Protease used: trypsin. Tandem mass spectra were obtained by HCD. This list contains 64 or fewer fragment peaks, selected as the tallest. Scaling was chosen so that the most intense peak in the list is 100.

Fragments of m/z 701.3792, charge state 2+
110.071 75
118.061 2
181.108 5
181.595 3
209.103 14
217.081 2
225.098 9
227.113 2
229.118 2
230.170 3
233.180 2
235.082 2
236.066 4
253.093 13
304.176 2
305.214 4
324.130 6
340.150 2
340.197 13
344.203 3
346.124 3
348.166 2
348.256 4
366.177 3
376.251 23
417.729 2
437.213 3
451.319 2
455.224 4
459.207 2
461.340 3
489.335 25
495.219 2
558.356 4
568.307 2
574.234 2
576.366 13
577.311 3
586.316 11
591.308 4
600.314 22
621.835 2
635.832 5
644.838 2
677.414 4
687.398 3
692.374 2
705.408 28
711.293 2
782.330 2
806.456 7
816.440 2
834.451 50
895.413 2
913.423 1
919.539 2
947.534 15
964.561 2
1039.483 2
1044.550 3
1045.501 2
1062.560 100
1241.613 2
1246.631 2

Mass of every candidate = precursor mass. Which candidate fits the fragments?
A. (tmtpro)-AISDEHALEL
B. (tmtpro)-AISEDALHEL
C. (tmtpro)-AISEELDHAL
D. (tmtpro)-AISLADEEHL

(tmtpro)-AISEELDHAL, option C.

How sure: high
Peaks accounted for: b7 (1062.560), imm(H) (110.071), b5 (834.451), b4 (705.408), b2 (489.335), b1 (376.251), b8^2 (600.314), b6 (947.534), internal HA (209.103), y3 (340.197), internal DH (253.093), b3 (576.366), internal DH-CO (225.098), a5 (806.456), internal DHA (324.130), b9^2 (635.832), internal HA-CO (181.108), b3-H2O (558.356), y4 (455.224), a4 (677.414), b8-H2O^2 (591.308), a1 (348.256), tag ion (305.214), a2 (461.340), internal LDH (366.177), b7-H2O (1044.550), internal SEE (346.124), y4-H2O (437.213), b4-H2O (687.398), a6 (919.539), y8-H2O (895.413), y5 (568.307), internal ELDH (495.219), p-H2O^2 (692.374), internal SE (217.081), internal ISEE (459.207), internal LD (229.118), b5-H2O (816.440), y8 (913.423)